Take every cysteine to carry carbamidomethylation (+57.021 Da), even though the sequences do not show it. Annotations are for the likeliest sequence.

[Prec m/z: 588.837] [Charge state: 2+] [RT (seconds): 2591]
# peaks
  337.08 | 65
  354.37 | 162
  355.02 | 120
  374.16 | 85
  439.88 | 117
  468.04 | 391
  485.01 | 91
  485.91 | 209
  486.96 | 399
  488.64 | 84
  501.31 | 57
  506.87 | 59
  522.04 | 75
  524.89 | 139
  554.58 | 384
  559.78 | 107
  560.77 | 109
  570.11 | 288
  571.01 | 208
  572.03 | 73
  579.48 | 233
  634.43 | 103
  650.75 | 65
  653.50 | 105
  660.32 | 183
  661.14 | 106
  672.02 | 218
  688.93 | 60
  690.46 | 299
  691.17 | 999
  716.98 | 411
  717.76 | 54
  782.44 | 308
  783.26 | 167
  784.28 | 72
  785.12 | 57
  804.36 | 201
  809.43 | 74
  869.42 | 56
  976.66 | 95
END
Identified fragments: {"374.16": "y3 +NLK", "486.96": "y4 +L", "634.43": "y5 +F", "691.17": "y6 +G", "804.36": "y7 +L", "976.66": "y9 +TA", "488.64": "y9 2+", "690.46": "b7", "355.02": "b4-H2O", "468.04": "b5-H2O"}
Candidate: EATALGFLNLK
Probability: 99%
Runners-up: none
Modifications: none; Chemical formula: C54H89N13O16; Share of listed intensity explained: 39%; From protein: Phosphoserine aminotransferase (serC, A0A2T5IN74); Location: 312-322; Taxon: Trichococcus patagoniensis; Observed mass: 1175.659 Da

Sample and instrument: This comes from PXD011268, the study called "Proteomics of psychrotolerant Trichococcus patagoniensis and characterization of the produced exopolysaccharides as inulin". The sample comes from Trichococcus patagoniensis. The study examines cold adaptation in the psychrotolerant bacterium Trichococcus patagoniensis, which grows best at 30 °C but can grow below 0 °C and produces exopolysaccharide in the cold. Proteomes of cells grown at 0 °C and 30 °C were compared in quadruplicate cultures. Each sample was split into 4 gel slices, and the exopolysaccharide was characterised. Recorded for this sample: strain: DSM 18806T; material: cells; treatment: growth at 30 °C; extract: French press lysate, in-gel tryptic digest; fraction: gel slice b. Protein cleavage by trypsin. Acquisition details: instrument LTQ Orbitrap, fragmentation CID. Fragment m/z values are accurate only to about 0.5.